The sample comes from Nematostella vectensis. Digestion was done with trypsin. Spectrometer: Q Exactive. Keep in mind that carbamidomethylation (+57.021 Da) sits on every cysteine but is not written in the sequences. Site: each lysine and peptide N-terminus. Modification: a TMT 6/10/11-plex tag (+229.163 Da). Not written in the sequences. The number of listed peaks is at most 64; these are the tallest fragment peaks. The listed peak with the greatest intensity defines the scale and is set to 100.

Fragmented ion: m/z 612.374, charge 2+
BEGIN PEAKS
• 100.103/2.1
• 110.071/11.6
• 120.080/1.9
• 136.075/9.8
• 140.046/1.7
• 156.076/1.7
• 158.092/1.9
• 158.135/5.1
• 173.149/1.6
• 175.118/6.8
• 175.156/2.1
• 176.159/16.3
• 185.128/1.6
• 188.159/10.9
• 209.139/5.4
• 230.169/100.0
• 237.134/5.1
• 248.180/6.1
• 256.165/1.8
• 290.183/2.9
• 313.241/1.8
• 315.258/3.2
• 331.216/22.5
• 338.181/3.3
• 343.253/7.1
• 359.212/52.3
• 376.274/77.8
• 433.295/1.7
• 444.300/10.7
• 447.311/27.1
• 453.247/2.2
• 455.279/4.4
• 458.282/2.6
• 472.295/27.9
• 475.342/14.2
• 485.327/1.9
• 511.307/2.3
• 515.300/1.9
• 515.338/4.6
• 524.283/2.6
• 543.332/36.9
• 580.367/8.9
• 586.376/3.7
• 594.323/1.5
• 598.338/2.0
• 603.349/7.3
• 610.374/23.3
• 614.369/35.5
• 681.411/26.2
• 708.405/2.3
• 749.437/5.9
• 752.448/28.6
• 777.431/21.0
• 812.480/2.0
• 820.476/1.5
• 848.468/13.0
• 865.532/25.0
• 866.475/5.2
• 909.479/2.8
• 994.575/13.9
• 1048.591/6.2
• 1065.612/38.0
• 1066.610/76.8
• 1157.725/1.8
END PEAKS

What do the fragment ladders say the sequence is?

The 2+ precursor ion, m/z 612.374, has neutral mass 1222.733 Da.

y ladder from the C-terminus, baseline water + proton = 19.018:
y1 376.274: +357.256 = K(+229.16)
y2 447.311: +71.037 = A
y3 610.374: +163.063 = Y
y4 681.411: +71.037 = A
y5 752.448: +71.037 = A
y6 865.532: +113.084 = L/I
Gap from the last y ion to MH+: 358.21 = E with the terminal +229.16

From a start of one proton (1.007), the b ions read from the N-terminal end:
b1 359.212: +358.205 = E with the terminal +229.16
b2 472.295: +113.083 = L/I
b3 543.332: +71.037 = A
b4 614.369: +71.037 = A
b5 777.431: +163.062 = Y
b6 848.468: +71.037 = A
Whole peptide (MH+, less water) minus the last b ion: 357.26 = K(+229.16)

The peptide matched here is ELAAYAK; its mass is calculated as 1222.733 Da. The mass differences alone cannot distinguish L from I.

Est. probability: 99%
Fragment assignments: 230.169 (whole tag); 376.274 (y1); 359.212 (b1); 543.332 (b3); 614.369 (b4); 752.448 (y5); 472.295 (b2); 447.311 (y2); 681.411 (y4); 865.532 (y6); 610.374 (y3); 331.216 (a1); 777.431 (b5); 848.468 (b6); 444.300 (a2); 136.075 (Imm-Y); 749.437 (a5); 515.338 (a3); 586.376 (a4); 256.165 (internal LAA); 185.128 (internal LA); 820.476 (a6)